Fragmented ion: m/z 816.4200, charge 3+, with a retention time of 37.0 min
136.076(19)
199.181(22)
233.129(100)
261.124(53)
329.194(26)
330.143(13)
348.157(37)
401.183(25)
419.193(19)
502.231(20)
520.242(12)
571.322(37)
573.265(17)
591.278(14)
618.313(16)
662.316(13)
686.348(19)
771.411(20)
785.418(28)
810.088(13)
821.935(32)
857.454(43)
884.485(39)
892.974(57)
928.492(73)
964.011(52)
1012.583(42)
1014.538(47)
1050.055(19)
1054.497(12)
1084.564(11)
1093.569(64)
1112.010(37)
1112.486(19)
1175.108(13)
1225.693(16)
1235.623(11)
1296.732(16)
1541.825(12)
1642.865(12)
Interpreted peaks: b2+ +PY (261.124) | b3+ +S (348.157) | b4+ +A (419.193) | b5+ +T (520.242) | b6+ +A (591.278) | b7+ +A (662.316) | y19-H2O++ (884.485) | b3-H2O+ (330.143) | b4-H2O+ (401.183) | b5-H2O+ (502.231) | b6-H2O+ (573.265) | a2+ (233.129) | imm. Y (136.076)
Peptide call: PYSATAAAATGGMANVKAAPKIIDTG
Assignment confidence: 60%
Alternatives: none of these 40%

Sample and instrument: The sample was taken from Homo sapiens. The fragments were produced by HCD.